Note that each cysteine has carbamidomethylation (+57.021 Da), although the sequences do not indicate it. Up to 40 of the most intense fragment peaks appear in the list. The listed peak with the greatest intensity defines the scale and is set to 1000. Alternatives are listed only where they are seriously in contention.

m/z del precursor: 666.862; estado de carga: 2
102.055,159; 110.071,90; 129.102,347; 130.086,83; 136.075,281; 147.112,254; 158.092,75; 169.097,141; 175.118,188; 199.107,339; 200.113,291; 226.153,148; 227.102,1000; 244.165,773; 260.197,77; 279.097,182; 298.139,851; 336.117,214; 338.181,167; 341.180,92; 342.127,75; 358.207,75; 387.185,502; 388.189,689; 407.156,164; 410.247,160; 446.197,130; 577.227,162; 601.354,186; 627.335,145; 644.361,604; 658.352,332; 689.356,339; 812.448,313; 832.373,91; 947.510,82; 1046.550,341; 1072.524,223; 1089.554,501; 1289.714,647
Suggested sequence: (carb)-RPIPHPAYNPK [75%]
Peaks accounted for:
102.055,159 (none); 110.071,90 (Imm-H); 129.102,347 (y1-H2O); 130.086,83 (y1-NH3); 136.075,281 (Imm-Y); 147.112,254 (y1); 158.092,75 (none); 169.097,141 (none); 175.118,188 (none); 199.107,339 (none); 200.113,291 (b1); 226.153,148 (y2-H2O); 227.102,1000 (none); 244.165,773 (y2); 260.197,77 (none); 279.097,182 (none); 298.139,851 (none); 336.117,214 (none); 338.181,167 (none); 341.180,92 (y3-NH3); 342.127,75 (none); 358.207,75 (y3); 387.185,502 (none); 388.189,689 (none); 407.156,164 (none); 410.247,160 (b3); 446.197,130 (none); 577.227,162 (none); 601.354,186 (none); 627.335,145 (b5-NH3); 644.361,604 (b5); 658.352,332 (p-NH3^2+); 689.356,339 (y6); 812.448,313 (b7); 832.373,91 (none); 947.510,82 (none); 1046.550,341 (none); 1072.524,223 (b9-NH3); 1089.554,501 (b9); 1289.714,647 (none)

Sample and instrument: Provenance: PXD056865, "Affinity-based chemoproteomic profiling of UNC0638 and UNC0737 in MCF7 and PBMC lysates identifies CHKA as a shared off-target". Derived from Homo sapiens. The sample: strain: peripheral blood mononuclear cells; material: whole cell lysate; extract: affinity pull-down on immobilised UNC0965 (biotinylated UNC0638). The protease used was trypsin. The data come from Q Exactive. The peak lists were processed by MaxQuant, which moves fragments of known charge to their 1+ m/z.